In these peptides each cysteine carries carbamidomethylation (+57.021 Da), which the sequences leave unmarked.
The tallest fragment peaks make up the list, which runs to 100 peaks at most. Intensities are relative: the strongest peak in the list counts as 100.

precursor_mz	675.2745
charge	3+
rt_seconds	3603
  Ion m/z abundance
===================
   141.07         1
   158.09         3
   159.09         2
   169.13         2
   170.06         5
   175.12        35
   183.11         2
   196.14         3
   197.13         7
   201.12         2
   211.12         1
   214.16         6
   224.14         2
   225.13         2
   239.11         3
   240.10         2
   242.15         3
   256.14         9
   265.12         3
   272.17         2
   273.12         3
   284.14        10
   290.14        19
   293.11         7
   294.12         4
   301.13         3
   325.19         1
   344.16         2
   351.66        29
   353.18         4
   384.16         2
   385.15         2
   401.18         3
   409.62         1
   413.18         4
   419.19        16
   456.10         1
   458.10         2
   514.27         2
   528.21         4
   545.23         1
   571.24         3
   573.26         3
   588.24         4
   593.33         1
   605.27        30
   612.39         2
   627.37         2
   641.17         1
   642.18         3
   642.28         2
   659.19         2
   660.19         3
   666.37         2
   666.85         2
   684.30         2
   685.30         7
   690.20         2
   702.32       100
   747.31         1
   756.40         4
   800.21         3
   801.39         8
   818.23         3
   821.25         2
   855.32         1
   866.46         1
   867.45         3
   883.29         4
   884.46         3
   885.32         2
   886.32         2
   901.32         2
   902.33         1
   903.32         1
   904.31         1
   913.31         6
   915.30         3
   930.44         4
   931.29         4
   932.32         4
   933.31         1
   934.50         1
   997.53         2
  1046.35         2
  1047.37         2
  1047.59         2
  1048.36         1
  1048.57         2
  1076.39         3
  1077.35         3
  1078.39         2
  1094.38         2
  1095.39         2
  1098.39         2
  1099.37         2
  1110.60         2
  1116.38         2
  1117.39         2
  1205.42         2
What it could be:
1. QLCSFEIYEVPWEDR with an iron(III) ion in place of three protons (+52.911 Da); the site is not settled (90%)
Explained peaks: 175.12 = y1 | 290.14 = y2 | 419.19 = y3 | 605.27 = y4 | 702.32 = y5 | 351.66 = y5++ | 801.39 = y6 | 242.15 = b2 | 818.23 = b6 | 1094.38 = b8 | 158.09 = y1-NH3 | 273.12 = y2-NH3 | 401.18 = y3-H2O | 588.24 = y4-NH3 | 684.30 = y5-H2O | 685.30 = y5-NH3 | 224.14 = b2-H2O | 225.13 = b2-NH3 | 385.15 = b3-NH3 | 800.21 = b6-H2O | 913.31 = b7-H2O | 1077.35 = b8-NH3 | 1205.42 = b9-H2O | 214.16 = a2 | 169.13 = VP-CO internal | 197.13 = VP internal | 256.14 = PW-CO internal | 265.12 = YE-CO internal | 284.14 = PW internal | 293.11 = YE internal | 413.18 = PWE internal | 159.09 = immonium W | 1095.39 = b8 iso1

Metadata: Species: Homo sapiens. Sample details: material: seminal plasma; clinical group: healthy normozoospermic fertile. Enzyme: trypsin. MS instrument: Q Exactive HF.